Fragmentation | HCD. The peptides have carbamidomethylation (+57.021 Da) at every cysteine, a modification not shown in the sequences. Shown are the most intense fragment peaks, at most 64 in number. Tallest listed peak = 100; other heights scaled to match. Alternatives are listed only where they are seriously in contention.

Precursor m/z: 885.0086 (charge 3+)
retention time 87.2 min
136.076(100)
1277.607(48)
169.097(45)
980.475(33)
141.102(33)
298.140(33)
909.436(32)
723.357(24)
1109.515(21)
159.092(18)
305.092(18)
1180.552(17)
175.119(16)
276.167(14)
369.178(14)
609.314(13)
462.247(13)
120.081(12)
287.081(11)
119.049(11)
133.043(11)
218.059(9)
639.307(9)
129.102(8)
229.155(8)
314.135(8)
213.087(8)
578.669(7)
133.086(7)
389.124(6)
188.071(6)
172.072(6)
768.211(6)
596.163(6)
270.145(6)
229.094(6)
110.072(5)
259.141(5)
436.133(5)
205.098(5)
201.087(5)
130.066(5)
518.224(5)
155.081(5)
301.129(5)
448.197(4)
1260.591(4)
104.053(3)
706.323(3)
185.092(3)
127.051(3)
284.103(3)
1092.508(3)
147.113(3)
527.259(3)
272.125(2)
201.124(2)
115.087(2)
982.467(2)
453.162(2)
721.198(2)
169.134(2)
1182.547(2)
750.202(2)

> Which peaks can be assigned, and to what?
Imm-M at 104.053 | Imm-F at 120.081 | a1 at 133.043 | Imm-Y at 136.076 | internal-PA-28 at 141.102 | Imm-W at 159.092 | internal-PA at 169.097 | internal-NG at 172.072 | y1 at 175.119 | internal-AE at 201.087 | b2 at 218.059 | internal-NGG at 229.094 | y2-17 at 259.141 | internal-AEA at 272.125 | y2 at 276.167 | b3-18 at 287.081 | internal-PAE at 298.140 | internal-WN at 301.129 | b3 at 305.092 | internal-PAEA at 369.178 | internal-GCNG at 389.124 | b4 at 436.133 | internal-WNF at 448.197 | y3 at 462.247 | b5 at 596.163 | y4 at 609.314 | y10^2 at 639.307 | y5 at 723.357 | b7-18 at 750.202 | b7 at 768.211 | y6 at 909.436 | y7 at 980.475 | y8 at 1109.515 | y9 at 1180.552 | y10-17 at 1260.591 | y10 at 1277.607

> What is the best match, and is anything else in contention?
- CGSMCGDGCNGGYPAEAWNFWTR: 99%

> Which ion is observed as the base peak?
What appears at m/z 136.076 is Imm-Y, namely the immonium ion of tyrosine.

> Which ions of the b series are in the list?
b2, b3, b4, b5 and b7.

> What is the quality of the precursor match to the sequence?
We calculate m/z 885.0086, so the error is 0.0 ppm.